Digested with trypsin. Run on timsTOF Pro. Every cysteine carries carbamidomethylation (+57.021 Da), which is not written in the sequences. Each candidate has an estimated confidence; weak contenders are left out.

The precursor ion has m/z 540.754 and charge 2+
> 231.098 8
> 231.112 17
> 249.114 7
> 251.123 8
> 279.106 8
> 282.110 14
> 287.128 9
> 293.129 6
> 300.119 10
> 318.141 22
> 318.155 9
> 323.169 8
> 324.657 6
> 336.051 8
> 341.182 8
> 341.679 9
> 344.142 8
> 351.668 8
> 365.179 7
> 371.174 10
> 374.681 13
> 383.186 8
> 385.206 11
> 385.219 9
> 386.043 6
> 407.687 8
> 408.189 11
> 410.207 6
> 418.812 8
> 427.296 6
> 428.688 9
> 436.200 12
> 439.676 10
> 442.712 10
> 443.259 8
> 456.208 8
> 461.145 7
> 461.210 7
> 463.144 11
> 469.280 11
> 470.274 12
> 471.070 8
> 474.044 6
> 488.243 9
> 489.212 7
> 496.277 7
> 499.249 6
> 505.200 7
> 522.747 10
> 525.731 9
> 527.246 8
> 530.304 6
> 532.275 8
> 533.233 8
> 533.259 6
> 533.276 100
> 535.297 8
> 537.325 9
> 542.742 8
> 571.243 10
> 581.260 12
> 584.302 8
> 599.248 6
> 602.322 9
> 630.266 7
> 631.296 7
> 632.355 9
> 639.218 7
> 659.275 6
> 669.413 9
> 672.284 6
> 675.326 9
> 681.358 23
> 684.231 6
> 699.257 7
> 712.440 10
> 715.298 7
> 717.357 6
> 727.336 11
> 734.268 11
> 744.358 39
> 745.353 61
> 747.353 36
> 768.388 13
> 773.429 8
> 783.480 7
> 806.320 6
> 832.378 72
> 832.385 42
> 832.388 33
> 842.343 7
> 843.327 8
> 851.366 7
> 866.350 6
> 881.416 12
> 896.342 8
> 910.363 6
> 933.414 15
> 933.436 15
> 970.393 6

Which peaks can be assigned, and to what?
b2-H2O+ at 231.112, int SPD-H2O at 282.110, int SPD at 300.119, b3-H2O+ at 318.141, y6++ at 324.657, y8-H2O++ at 407.687, y8-NH3++ at 408.189, y5-CH4SO+ at 469.280, y5+ at 533.276, y6-CH4SO+ at 584.302, int PDPAAM(ox) at 599.248, y7-CH4SO+ at 681.358, y7-H2O+ at 727.336, y7+ at 745.353, y8-CH4SO+ at 768.388, y8+ at 832.388, y9+ at 933.436

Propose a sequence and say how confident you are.
* FTSPDPAAM(ox)K (almost certain)